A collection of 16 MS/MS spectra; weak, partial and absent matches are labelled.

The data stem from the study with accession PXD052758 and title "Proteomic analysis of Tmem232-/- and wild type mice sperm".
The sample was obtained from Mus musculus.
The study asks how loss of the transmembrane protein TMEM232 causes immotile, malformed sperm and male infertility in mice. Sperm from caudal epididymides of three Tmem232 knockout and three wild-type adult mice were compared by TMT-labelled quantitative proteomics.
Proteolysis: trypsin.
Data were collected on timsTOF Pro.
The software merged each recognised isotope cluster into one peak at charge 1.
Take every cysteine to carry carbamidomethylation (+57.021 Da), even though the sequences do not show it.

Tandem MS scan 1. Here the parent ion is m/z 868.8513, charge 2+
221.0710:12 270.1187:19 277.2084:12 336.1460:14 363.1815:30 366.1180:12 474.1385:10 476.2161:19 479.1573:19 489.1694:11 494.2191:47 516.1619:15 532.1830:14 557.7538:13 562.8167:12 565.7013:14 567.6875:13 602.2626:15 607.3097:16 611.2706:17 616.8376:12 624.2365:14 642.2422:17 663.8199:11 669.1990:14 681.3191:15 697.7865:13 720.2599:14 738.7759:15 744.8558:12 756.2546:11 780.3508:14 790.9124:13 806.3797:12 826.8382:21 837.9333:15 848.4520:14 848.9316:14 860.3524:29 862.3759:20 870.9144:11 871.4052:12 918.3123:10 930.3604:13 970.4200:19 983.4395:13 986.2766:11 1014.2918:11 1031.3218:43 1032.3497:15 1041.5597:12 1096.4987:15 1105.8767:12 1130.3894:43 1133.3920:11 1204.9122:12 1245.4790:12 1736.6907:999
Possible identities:
- M(ox)FS(-h2o)DYNCDVLMTDK (outside chance)
- M(ox)FSD(-h2o)YNCDVLMTDK (outside chance)
- M(ox)FSDYNCD(-h2o)VLMTDK (outside chance)
Localization is not certain.
Annotated peaks, taking the likeliest candidate: y(3) = 363.1815, y(4)-H2O = 476.2161, b(4) = 479.1573, y(4) = 494.2191, y(5) = 607.3097, b(6) = 756.2546, b(8)-NH3 = 1014.2918, b(8) = 1031.3218, b(9) = 1130.3894, precursor = 1736.6907

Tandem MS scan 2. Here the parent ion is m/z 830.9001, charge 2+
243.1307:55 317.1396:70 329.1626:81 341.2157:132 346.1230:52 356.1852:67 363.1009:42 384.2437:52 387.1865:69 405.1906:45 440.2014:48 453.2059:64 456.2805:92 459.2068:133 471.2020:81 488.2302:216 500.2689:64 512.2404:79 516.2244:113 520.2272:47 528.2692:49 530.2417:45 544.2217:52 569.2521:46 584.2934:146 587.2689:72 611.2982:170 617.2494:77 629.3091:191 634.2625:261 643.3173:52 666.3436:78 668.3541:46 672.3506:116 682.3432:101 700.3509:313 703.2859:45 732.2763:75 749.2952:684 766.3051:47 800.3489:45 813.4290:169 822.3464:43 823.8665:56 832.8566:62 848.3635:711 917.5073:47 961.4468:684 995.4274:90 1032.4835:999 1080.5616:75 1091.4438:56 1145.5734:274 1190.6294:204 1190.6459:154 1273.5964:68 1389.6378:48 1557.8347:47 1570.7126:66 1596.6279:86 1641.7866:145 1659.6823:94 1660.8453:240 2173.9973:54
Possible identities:
- GLTDELALVDNN(deam)EEK (probable)
Formula: C69H113N17O30 | Calculated monoisotopic mass: 1659.7839 Da
Annotated peaks: TDE internal = 346.1230, b(4) = 387.1865, y(3) = 405.1906, LTDE internal = 459.2068, b(5) = 516.2244, y(4) = 520.2272, b(6)-H2O = 611.2982, y(5)-NH3 = 617.2494, b(6) = 629.3091, y(5) = 634.2625, b(7)-H2O = 682.3432, b(7) = 700.3509, y(6)-NH3 = 732.2763, y(6) = 749.2952, b(8) = 813.4290, y(7) = 848.3635, y(8) = 961.4468, y(9) = 1032.4835, y(10) = 1145.5734, y(12) = 1389.6378

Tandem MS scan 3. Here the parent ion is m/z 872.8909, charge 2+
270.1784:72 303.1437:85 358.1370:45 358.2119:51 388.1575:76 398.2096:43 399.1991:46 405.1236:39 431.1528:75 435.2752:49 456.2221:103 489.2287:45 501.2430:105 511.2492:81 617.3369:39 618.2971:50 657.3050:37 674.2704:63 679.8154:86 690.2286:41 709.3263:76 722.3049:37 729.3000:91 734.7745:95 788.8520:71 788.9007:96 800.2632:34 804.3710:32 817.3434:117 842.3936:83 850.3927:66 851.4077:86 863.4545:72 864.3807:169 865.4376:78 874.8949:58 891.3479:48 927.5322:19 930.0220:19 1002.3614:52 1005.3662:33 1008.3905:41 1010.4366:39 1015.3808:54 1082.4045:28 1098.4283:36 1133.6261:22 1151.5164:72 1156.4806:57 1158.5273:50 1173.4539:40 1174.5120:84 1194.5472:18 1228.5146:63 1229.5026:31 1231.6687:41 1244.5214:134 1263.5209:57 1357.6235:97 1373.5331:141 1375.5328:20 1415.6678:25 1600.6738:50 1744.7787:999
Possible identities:
- IGCGIAYCPNQDNLK with a sodium ion in place of a proton (+21.982 Da) (unlocalised) (uncertain)
Annotated peaks: a(3) = 303.1437, b(4) = 388.1575, b(5) = 501.2430, y(4) = 511.2492, y(7) = 850.3927, precursor-NH3^2 = 864.3807, y(8) = 1010.4366, y(9)-NH3 = 1156.4806, y(10) = 1244.5214, y(11) = 1357.6235

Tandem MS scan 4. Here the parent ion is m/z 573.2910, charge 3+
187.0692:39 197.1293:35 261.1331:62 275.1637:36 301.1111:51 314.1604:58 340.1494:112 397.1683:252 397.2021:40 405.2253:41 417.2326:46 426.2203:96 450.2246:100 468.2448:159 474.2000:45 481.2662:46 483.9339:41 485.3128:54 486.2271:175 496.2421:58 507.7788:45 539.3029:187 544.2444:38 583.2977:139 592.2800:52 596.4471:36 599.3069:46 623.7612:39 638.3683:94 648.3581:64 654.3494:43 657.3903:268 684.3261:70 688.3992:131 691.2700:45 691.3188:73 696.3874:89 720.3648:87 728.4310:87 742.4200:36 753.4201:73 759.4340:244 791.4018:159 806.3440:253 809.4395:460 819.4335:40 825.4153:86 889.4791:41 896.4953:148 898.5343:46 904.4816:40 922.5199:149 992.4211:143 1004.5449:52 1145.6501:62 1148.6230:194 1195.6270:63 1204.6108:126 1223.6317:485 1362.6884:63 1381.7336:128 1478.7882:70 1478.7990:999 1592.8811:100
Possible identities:
- (pyro)-ELDGVGENLGNVIHNR (uncertain)
Annotated peaks: a(2) = 197.1293, GEN internal = 301.1111, b(3) = 340.1494, b(4) = 397.1683, y(7)^2 = 405.2253, y(3) = 426.2203, a(5) = 468.2448, b(5) = 496.2421, y(4) = 539.3029, y(10)^2 = 583.2977, y(5) = 638.3683, y(7) = 809.4395, y(8) = 922.5199, y(11)-H2O = 1204.6108

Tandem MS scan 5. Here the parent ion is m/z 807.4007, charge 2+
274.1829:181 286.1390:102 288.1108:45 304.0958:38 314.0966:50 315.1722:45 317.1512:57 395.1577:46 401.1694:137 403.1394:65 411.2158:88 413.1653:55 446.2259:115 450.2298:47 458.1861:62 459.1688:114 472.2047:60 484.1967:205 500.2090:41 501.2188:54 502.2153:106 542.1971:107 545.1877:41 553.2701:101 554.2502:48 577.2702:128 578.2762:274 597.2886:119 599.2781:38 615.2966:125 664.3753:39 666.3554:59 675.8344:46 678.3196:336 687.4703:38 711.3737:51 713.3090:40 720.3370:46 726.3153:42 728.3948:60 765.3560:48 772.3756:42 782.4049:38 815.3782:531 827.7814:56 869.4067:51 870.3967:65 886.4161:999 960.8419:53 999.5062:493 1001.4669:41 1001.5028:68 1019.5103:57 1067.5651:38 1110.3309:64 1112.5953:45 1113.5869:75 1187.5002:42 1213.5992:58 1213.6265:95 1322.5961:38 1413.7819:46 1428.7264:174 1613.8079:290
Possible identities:
- ADVDTILAHTMGDVR (secure)
Formula: C67H112N20O24S | Calculated monoisotopic mass: 1612.7879 Da
Annotated peaks: y(2) = 274.1829, b(3) = 286.1390, MGD internal = 304.0958, b(4) = 401.1694, b(5)-H2O = 484.1967, b(5) = 502.2153, y(5) = 577.2702, b(6)-H2O = 597.2886, b(6) = 615.2966, y(6) = 678.3196, b(14)^2 = 720.3370, b(7) = 728.3948, y(7) = 815.3782, y(8)-NH3 = 869.4067, y(8) = 886.4161, y(9) = 999.5062, b(10)-H2O = 1019.5103, y(10) = 1112.5953, y(11) = 1213.6265, b(13)-H2O = 1322.5961

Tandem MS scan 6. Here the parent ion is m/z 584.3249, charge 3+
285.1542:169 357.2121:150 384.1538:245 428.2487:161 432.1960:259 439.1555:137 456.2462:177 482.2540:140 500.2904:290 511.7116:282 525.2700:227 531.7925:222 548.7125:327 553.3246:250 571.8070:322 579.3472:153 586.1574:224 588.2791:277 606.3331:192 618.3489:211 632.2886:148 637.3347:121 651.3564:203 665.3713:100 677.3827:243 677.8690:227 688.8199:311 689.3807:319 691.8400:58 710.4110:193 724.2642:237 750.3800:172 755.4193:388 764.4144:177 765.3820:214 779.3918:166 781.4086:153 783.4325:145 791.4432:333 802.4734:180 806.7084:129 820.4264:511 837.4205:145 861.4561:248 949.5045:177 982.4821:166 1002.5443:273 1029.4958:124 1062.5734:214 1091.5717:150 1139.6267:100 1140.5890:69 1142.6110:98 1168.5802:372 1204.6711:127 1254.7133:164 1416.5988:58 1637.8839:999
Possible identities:
- IGAGVTLHEALAAAESLK (secure)
Formula: C77H131N21O25 | Calculated monoisotopic mass: 1749.9625 Da
Annotated peaks: GAGV internal = 285.1542, y(9)-H2O^2 = 428.2487, b(11)^2 = 531.7925, y(6) = 618.3489, y(13)^2 = 677.3827, y(7) = 689.3807, y(15)^2 = 755.4193, y(8) = 802.4734, b(10) = 949.5045, y(10) = 1002.5443, b(11) = 1062.5734, y(11) = 1139.6267, b(13) = 1204.6711, y(17) = 1637.8839

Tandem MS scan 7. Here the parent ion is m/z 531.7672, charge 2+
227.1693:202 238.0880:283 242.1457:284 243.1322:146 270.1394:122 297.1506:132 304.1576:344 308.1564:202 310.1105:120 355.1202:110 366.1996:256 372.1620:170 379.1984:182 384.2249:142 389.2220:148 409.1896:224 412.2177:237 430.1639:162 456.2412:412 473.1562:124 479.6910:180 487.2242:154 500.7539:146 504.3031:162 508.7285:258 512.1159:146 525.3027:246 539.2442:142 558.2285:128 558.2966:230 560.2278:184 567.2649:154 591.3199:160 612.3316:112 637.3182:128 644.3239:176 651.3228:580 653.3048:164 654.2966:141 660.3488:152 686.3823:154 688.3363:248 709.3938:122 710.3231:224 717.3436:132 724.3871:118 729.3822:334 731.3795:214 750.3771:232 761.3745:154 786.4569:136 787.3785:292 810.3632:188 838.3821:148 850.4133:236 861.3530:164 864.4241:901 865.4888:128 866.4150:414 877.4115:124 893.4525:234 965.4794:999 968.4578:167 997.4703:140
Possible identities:
- PTNVLEMMK (secure)
Formula: C45H79N11O14S2 | Calculated monoisotopic mass: 1061.5249 Da
Annotated peaks: a(4) = 384.2249, y(3) = 409.1896, b(4) = 412.2177, NVLE internal = 456.2412, b(5) = 525.3027, b(6)-NH3 = 637.3182, y(5) = 651.3228, y(6) = 750.3771, y(7) = 864.4241, y(8) = 965.4794

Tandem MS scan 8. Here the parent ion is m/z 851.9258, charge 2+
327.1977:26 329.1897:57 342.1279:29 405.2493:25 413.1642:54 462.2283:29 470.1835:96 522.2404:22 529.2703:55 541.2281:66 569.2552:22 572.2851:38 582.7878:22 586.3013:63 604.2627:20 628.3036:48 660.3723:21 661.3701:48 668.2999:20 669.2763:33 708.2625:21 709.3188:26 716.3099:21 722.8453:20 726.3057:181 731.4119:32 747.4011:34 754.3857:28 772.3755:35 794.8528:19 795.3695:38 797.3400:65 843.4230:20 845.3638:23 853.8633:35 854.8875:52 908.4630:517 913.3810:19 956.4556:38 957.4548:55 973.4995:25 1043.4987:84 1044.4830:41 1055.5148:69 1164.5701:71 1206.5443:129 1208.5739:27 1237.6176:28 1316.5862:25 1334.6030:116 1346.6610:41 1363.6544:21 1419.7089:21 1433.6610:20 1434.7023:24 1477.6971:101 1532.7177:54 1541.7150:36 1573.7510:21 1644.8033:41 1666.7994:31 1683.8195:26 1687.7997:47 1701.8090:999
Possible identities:
- VAVVQYSGQGQQQ(deam)PGR (uncertain)
- VAVVQYSGQGQQ(deam)QPGR (outside chance)
Localization is not certain.
Annotated peaks, taking the likeliest candidate: y(3) = 329.1897, y(10)^2 = 522.2404, y(5) = 586.3013, b(6) = 660.3723, b(7) = 747.4011, precursor-NH3^2 = 843.4230, y(9) = 956.4556, y(10) = 1043.4987, y(11) = 1206.5443, y(12)-H2O = 1316.5862, y(12) = 1334.6030, y(13) = 1433.6610, y(14) = 1532.7177

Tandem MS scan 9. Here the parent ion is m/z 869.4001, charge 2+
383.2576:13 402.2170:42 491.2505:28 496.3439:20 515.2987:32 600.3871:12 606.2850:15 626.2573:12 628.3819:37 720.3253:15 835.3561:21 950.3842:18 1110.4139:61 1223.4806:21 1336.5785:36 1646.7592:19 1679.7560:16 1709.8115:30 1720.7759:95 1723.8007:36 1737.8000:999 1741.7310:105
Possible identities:
- CKILICDN(deam)NDQTSR (probable)
- CKILICDNN(deam)DQTSR (outside chance)
Localization is not certain.
Formula: C68H116N22O27S2 | Calculated monoisotopic mass: 1736.7822 Da
Annotated peaks, taking the likeliest candidate: b(3) = 402.2170, y(4) = 491.2505, b(4) = 515.2987, a(5) = 600.3871, y(5) = 606.2850, b(5) = 628.3819, y(6) = 720.3253, y(7) = 835.3561, y(8) = 950.3842, y(9) = 1110.4139, y(10) = 1223.4806, y(11) = 1336.5785

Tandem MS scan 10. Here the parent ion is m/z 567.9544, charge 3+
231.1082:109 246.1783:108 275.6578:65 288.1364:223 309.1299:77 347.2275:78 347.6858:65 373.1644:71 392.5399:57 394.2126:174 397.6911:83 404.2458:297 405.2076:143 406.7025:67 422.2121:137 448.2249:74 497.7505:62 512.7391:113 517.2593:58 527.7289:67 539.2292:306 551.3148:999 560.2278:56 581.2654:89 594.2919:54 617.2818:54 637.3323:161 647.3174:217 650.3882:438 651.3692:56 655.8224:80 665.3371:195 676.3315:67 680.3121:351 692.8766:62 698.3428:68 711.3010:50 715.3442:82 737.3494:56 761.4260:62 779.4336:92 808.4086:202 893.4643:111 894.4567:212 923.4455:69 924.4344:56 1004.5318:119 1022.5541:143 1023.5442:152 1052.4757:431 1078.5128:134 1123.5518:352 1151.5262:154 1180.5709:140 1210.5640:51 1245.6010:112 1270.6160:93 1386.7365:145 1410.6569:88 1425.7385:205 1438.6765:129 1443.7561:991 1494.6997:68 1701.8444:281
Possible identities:
- (pyro)-EFGGGHIKDEVFGTVK (favoured)
Annotated peaks: a(2) = 231.1082, y(2) = 246.1783, a(3) = 288.1364, GGGH internal = 309.1299, y(3) = 347.2275, y(4) = 404.2458, y(5) = 551.3148, y(6) = 650.3882, b(7) = 680.3121, y(7)-H2O = 761.4260, y(7) = 779.4336, b(8) = 808.4086, y(8) = 894.4567, b(9) = 923.4455, y(9)-H2O = 1004.5318, y(9) = 1022.5541, b(10) = 1052.4757, a(11) = 1123.5518, b(11) = 1151.5262, y(13) = 1386.7365, y(14)-H2O = 1425.7385, b(14)-H2O = 1438.6765, y(14) = 1443.7561

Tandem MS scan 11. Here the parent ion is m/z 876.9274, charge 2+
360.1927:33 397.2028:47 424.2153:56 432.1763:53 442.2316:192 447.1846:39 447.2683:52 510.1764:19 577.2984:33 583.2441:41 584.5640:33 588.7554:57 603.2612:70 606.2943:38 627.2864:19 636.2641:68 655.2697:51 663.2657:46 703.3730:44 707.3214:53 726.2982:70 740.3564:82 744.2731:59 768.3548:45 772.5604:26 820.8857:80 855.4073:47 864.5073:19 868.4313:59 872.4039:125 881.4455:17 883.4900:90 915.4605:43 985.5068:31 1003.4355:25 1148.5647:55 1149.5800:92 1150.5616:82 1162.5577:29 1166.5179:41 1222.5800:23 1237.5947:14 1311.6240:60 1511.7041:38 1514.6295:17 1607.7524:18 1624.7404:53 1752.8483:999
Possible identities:
- LQEAYYIFQELADK + a sodium ion in place of a proton (+21.982 Da) (site open) (uncertain)
Annotated peaks: b(4)-H2O = 424.2153, b(4) = 442.2316, b(6) = 768.3548, y(7) = 872.4039, b(7) = 881.4455, y(8) = 985.5068, y(9) = 1148.5647, y(10) = 1311.6240, y(12) = 1511.7041, precursor = 1752.8483

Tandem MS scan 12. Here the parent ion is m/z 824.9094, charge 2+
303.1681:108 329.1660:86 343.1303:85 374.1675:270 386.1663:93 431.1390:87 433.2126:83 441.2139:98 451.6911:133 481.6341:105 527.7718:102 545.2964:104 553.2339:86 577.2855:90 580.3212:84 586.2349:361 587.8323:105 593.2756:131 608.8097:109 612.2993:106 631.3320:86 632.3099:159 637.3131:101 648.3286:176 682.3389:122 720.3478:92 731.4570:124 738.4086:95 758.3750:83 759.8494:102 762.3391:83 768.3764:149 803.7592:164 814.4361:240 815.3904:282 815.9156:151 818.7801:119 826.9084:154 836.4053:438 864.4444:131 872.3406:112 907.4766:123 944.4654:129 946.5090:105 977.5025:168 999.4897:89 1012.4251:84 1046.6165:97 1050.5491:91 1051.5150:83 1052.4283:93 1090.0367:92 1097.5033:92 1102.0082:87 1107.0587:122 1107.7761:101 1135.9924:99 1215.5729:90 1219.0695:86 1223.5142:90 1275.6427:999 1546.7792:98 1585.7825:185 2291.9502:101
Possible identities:
- PFEPQTLGFSPSWR (favoured)
Annotated peaks: b(3) = 374.1675, y(5) = 632.3099, precursor-H2O^2 = 815.9156, y(7) = 836.4053, b(9)-H2O = 999.4897, y(9) = 1050.5491, y(11) = 1275.6427

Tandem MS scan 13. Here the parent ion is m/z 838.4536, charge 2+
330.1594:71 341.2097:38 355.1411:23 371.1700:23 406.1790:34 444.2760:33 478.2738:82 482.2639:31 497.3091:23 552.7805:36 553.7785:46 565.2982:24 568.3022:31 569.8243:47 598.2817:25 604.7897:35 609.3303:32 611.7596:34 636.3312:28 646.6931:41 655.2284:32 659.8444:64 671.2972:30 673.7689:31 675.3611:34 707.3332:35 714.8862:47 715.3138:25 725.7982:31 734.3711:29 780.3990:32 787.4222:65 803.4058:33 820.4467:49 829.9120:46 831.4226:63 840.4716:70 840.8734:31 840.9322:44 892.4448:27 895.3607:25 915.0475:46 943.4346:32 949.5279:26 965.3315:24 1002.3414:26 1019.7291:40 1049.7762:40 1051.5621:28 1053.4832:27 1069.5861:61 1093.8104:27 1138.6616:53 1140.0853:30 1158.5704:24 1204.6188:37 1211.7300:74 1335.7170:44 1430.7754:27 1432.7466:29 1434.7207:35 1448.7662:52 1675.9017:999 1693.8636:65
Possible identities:
- NIIHELFLTTLDPK with a sodium ion in place of a proton (+21.982 Da) (unlocalised) (outside chance)
- IMHRILAACFLSSR with an M+1 precursor (outside chance)
The fragments do not clearly separate these candidates.
Annotated peaks, taking the likeliest candidate: b(3) = 341.2097, b(4) = 478.2738, y(11)-NH3^2 = 659.8444, b(10) = 1204.6188, y(11) = 1335.7170, y(12)-H2O = 1430.7754, b(12) = 1432.7466, y(12) = 1448.7662, precursor = 1675.9017

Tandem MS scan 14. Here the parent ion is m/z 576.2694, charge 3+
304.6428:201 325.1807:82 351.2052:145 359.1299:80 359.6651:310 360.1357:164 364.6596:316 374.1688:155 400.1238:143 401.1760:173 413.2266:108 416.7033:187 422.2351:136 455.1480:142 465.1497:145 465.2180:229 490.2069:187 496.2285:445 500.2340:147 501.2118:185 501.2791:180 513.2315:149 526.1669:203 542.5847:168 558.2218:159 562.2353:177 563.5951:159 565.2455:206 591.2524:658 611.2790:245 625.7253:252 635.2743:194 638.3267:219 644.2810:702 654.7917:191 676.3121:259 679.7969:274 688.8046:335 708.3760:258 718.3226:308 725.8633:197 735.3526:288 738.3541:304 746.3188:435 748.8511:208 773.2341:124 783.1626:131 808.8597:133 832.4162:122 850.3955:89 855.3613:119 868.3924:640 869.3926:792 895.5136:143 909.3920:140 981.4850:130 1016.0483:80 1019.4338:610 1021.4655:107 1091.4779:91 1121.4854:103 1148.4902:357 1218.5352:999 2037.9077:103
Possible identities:
- QFS(-h2o)YTHICAGASAFGK (outside chance)
- QFSYT(-h2o)HICAGASAFGK (outside chance)
Localization is not certain.
Annotated peaks, taking the likeliest candidate: y(3) = 351.2052, CAGA internal = 360.1357, b(6)-H2O^2 = 364.6596, y(4) = 422.2351, b(4)-H2O = 490.2069, b(8)-H2O^2 = 501.2118, b(10)-H2O^2 = 565.2455, b(5)-H2O = 591.2524, b(12)-H2O^2 = 644.2810, b(13)-H2O^2 = 679.7969, b(13)^2 = 688.8046, y(8) = 708.3760, b(6) = 746.3188, y(9)-H2O = 850.3955, y(9) = 868.3924, y(10) = 981.4850, b(8) = 1019.4338, b(11) = 1218.5352

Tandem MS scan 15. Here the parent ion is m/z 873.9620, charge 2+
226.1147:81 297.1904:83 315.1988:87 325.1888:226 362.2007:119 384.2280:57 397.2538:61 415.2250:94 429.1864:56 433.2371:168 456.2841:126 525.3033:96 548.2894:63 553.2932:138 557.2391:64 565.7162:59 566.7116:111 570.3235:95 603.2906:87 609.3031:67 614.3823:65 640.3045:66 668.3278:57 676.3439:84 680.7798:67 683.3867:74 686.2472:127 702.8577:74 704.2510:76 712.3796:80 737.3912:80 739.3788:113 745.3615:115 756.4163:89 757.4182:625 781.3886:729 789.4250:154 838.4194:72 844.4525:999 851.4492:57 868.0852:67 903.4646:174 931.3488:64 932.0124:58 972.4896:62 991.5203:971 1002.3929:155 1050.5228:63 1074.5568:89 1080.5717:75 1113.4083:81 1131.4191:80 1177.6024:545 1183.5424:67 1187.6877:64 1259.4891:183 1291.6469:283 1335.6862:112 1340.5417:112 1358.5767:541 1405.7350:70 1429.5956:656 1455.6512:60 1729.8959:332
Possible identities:
- VGSVLNWFSPVQASQK (secure)
Formula: C80H123N21O23 | Calculated monoisotopic mass: 1745.9101 Da
Annotated peaks: b(3)-H2O = 226.1147, b(4)-H2O = 325.1888, y(3) = 362.2007, y(4)-H2O = 415.2250, y(4) = 433.2371, b(5) = 456.2841, b(6)-NH3 = 553.2932, b(6) = 570.3235, y(12)^2 = 702.8577, b(7)-NH3 = 739.3788, b(7) = 756.4163, y(7) = 757.4182, y(8) = 844.4525, b(8) = 903.4646, b(9)-H2O = 972.4896, y(9) = 991.5203, y(10) = 1177.6024, y(11) = 1291.6469

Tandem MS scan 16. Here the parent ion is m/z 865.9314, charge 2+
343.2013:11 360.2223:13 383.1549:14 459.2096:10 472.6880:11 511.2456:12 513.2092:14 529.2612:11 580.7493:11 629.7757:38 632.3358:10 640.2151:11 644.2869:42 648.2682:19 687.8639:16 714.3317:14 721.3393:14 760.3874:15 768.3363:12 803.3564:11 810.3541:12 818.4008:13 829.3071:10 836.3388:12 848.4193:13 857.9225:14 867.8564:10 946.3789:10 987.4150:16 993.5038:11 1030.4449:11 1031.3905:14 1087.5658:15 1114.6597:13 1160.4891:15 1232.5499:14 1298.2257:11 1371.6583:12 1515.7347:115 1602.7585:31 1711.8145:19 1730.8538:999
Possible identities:
- KSPSEN(deam)GGNSAEVLNVK (probable)
Formula: C71H119N21O29 | Calculated monoisotopic mass: 1729.8483 Da
Annotated peaks: y(3)-NH3 = 343.2013, y(3) = 360.2223, b(5)-H2O = 511.2456, b(5) = 529.2612, b(13)^2 = 629.7757, b(6) = 644.2869, b(11) = 1030.4449, y(11) = 1087.5658, b(14) = 1371.6583, y(15) = 1515.7347, y(16) = 1602.7585, precursor = 1730.8538